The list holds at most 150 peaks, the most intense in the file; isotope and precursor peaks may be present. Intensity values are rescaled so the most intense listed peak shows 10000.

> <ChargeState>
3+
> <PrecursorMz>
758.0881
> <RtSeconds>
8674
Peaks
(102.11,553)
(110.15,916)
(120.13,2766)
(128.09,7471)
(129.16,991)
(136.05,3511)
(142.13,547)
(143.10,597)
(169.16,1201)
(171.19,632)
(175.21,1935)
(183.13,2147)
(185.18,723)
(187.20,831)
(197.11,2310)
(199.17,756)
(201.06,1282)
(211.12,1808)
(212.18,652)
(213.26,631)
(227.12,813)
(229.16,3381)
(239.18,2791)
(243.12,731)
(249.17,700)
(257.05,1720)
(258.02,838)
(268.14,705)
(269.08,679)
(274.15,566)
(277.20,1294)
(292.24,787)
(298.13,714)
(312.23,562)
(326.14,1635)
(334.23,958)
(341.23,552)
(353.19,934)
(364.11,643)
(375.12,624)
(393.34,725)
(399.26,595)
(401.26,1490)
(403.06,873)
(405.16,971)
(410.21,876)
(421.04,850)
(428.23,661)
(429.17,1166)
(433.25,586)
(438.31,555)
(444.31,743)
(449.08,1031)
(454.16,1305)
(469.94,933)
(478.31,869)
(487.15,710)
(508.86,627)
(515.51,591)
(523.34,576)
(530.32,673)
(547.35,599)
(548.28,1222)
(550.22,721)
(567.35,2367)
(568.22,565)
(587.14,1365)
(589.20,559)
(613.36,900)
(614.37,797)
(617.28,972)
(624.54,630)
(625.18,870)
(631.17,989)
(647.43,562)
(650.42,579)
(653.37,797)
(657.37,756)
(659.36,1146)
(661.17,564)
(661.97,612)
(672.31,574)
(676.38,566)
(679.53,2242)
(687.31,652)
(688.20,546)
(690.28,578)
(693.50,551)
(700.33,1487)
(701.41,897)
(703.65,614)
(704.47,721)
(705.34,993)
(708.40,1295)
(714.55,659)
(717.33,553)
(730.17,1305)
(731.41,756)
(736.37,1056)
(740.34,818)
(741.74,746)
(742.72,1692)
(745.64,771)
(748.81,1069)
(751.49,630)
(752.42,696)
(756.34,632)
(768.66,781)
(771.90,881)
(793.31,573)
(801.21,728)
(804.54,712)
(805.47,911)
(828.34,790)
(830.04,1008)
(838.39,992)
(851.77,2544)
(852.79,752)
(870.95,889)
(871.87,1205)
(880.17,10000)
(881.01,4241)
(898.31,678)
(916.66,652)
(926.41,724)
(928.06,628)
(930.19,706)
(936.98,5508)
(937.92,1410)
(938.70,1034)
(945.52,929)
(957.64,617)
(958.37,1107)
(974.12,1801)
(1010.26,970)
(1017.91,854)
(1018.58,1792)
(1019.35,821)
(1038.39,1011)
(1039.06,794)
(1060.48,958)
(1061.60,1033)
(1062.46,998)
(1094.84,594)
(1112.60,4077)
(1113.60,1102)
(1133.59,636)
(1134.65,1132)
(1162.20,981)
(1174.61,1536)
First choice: (+26)-VAEAGYIAIALNDTTEVVIKR (fairly high)
Modified residues: an acetaldehyde adduct on the N-terminus
Theoretical neutral mass: 2271.2474 Da
Mass error: -2.2 ppm
Neutral mass: 2271.242 Da
Identified fragments:
| m/z | ion |
|---|---|
| 136.05 | immonium Y |
| 169.16 | a2 |
| 175.21 | y1 |
| 197.11 | b2 |
| 298.13 | a3 |
| 326.14 | b3 |
| 454.16 | b5 |
| 617.28 | b6 |
| 730.17 | b7 |
| 736.37 | y13++ |
| 771.90 | y14++ |
| 830.04 | b16++ |
| 945.52 | y8 |
| 974.12 | y18++ |
| 1060.48 | y9 |
| 1174.61 | y10 |

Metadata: Sample source (organism): Salmonella phage SPN3US. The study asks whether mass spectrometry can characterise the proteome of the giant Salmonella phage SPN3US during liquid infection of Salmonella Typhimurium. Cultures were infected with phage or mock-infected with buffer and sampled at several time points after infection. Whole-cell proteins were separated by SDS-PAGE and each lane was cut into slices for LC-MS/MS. The peptides result from digestion with trypsin. The instrument used was Orbitrap Fusion Lumos. Fragment masses are of low resolution, good to about 0.5 m/z.